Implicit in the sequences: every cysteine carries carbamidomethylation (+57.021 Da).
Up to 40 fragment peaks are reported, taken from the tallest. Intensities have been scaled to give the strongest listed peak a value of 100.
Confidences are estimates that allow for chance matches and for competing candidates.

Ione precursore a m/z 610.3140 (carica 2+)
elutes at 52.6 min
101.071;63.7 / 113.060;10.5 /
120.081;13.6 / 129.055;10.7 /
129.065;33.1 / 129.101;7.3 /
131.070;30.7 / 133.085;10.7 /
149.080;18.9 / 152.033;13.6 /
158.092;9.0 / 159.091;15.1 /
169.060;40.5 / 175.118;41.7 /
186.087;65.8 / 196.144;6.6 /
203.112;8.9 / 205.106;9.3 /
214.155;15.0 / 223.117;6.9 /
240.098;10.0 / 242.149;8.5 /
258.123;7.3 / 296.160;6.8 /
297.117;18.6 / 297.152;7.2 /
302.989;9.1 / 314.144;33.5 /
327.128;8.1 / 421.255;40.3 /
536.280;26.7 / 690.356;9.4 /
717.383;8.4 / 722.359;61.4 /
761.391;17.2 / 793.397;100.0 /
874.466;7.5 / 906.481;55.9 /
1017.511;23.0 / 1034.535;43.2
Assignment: GQQLAWDFVR
Est. probability: 0.99
PTMs: none; Calculated mass: 1218.6146 Da; Error: -0.9 ppm; Matched intensity: 73%; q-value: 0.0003; Source protein: Endoplasmic reticulum aminopeptidase 2 (ERAP2, Q6P179); Position in protein: 868-877; Observed mass: 1218.613 Da
Peak identities: 101.071 (immonium Q); 120.081 (immonium F); 158.092 (a2); 159.091 (immonium W); 169.060 (b2-NH3); 175.118 (y1); 186.087 (b2); 214.155 (internal QL-CO); 242.149 (internal QL); 258.123 (internal AW); 297.117 (b3-NH3); 314.144 (b3); 421.255 (y3); 536.280 (y4); 722.359 (y5); 793.397 (y6); 906.481 (y7); 1017.511 (y8-NH3); 1034.535 (y8)

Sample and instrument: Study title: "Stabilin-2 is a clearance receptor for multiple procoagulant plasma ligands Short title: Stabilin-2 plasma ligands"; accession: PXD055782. The origin of the sample is Homo sapiens. Experimental condition: material: cultured cells incubated with human plasma; treatment: human plasma and biotin (TurboID proximity labeling); extract: streptavidin pull-down of biotinylated proteins. The proteins had been digested by trypsin. Fragmentation by HCD; spectra measured on Q Exactive.